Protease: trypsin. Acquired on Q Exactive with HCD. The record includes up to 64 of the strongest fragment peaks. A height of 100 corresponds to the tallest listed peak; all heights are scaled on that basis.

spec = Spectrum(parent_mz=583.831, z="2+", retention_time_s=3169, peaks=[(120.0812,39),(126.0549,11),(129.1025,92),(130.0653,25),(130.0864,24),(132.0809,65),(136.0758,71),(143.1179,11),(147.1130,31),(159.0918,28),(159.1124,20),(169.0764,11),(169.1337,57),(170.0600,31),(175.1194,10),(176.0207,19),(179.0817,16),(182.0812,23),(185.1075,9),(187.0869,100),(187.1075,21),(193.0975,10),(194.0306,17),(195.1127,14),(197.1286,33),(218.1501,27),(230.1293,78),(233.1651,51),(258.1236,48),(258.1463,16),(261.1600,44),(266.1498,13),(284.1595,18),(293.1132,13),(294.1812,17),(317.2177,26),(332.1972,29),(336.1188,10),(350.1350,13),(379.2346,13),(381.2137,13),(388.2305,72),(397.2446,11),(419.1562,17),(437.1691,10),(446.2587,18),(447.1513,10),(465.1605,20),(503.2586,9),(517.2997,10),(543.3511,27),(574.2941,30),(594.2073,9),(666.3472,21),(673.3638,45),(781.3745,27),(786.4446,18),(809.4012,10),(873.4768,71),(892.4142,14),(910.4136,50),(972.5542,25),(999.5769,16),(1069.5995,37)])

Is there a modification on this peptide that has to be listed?
Negative.

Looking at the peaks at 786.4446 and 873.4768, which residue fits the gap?
The peaks are 87.0322 apart, matching serine (S) with residue mass 87.0320.

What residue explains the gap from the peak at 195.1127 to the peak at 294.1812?
The gap equals 99.0685 and corresponds to valine (V), which has a residue mass of 99.0684.

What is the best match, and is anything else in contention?
- PPVSIVADGVGR (firm)

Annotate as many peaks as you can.
175.1194: y1; 195.1127: b2; 266.1498: int(PVS-H2O); 284.1595: int(PVS); 294.1812: b3; 381.2137: b4; 388.2305: y4; 397.2446: int(PVSI); 503.2586: y5; 574.2941: y6; 673.3638: y7; 786.4446: y8; 873.4768: y9; 972.5542: y10; 1069.5995: y11

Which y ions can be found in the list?
y1, y4, y5, y6, y7, y8, y9, y10 and y11.

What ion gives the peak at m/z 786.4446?
m/z 786.4446, ion y8, the last 8 residues (IVADGVGR), charge 1+.

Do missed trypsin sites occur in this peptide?
Missed cleavages: none.